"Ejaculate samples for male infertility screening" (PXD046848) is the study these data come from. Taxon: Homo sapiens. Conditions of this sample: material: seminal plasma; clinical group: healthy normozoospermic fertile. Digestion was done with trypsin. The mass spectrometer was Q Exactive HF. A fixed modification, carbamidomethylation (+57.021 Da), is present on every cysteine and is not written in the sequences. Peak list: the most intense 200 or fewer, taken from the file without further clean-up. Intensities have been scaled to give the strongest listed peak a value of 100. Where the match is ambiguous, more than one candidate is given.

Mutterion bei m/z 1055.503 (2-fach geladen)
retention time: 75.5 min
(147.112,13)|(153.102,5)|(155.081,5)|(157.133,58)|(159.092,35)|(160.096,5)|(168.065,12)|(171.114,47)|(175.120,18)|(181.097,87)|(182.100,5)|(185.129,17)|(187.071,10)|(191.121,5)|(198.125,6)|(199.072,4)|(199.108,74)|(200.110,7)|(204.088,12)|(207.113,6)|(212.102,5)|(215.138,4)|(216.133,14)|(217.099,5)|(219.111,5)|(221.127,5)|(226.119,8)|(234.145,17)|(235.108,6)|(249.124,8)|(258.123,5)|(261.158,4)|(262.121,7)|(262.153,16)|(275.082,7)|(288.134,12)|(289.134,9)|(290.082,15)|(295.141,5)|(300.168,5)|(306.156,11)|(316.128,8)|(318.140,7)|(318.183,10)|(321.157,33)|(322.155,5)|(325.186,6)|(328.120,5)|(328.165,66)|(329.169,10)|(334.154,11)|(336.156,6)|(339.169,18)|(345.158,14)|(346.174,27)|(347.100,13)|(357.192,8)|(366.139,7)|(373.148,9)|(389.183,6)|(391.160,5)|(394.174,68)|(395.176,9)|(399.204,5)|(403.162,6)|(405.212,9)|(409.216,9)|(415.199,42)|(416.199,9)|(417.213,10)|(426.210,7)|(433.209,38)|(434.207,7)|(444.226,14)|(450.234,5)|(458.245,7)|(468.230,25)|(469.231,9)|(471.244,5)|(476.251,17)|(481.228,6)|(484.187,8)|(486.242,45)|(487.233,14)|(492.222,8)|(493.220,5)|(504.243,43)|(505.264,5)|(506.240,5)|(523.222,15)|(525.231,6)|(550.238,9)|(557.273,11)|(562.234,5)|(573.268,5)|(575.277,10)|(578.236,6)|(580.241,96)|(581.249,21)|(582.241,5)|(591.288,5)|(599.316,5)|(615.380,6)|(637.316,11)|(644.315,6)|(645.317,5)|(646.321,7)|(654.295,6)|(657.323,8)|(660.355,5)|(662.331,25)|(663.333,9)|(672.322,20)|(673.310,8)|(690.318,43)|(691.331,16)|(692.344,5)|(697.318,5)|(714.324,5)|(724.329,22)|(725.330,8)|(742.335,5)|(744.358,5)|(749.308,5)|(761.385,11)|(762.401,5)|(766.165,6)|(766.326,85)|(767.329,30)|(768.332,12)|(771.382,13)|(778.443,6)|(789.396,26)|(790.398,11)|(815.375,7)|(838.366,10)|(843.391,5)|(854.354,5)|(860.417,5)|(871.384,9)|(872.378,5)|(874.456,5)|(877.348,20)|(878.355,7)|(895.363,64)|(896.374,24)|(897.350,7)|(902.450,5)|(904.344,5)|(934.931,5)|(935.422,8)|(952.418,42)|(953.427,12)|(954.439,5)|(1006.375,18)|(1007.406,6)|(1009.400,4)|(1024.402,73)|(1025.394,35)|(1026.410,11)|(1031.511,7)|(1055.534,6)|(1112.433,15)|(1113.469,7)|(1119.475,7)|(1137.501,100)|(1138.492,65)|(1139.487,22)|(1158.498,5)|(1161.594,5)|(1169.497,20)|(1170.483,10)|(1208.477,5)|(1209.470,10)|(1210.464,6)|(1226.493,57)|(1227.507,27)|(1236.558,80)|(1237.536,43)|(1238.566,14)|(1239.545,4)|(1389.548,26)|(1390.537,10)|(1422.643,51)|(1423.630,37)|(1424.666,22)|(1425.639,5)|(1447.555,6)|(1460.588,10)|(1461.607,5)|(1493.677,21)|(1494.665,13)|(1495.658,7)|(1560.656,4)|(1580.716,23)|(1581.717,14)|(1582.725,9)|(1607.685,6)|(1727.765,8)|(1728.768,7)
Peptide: AIPTFSAWVIEEWGECSK, probability 0.99
PTMs: only the fixed ones
Formula: C97H140N22O29S
Calculated mass: 2108.9877 Da
Share of listed intensity explained: 41%
Bond coverage: 15 of 17
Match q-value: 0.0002
Precursor neutral mass: 2108.991 Da
Termini: one end was not made by the enzyme
Order not fixed by the main ion series: A1-I2, P3-T4
Peak assignments: 147.11 y1; 157.13 a2; 159.09 imm(W); 160.10 imm(W) iso1; 185.13 b2; 216.13 y2-18; 234.15 y2; 328.17 int(PTF-18); 329.17 int(PTF-18) iso1; 336.16 int(TFS); 345.16 int(SAW); 346.17 int(PTF); 347.10 int(GEC); 357.19 int(AWV); 373.15 int(EWG); 394.17 y3; 395.18 y3 iso1; 433.21 int(PTFS); 444.23 int(SAWV); 471.24 int(VIEE); 492.22 int(FSAW); 504.24 int(PTFSA); 523.22 y4; 562.23 y5-18; 580.24 y5; 581.25 y5 iso1; 599.32 b6-18; 749.31 y6-17; 766.33 y6; 767.33 y6 iso1; 768.33 y6 iso2; 874.46 b8; 877.35 y7-18; 878.36 y7-18 iso1; 895.36 y7; 896.37 y7 iso1; 1006.38 y8-18; 1024.40 y8; 1119.48 y9-18; 1137.50 y9; 1236.56 y10; 1422.64 y11; 1493.68 y12; 1580.72 y13; 1581.72 y13 iso1; 1582.73 y13 iso2; 1727.77 y14; 1728.77 y14 iso1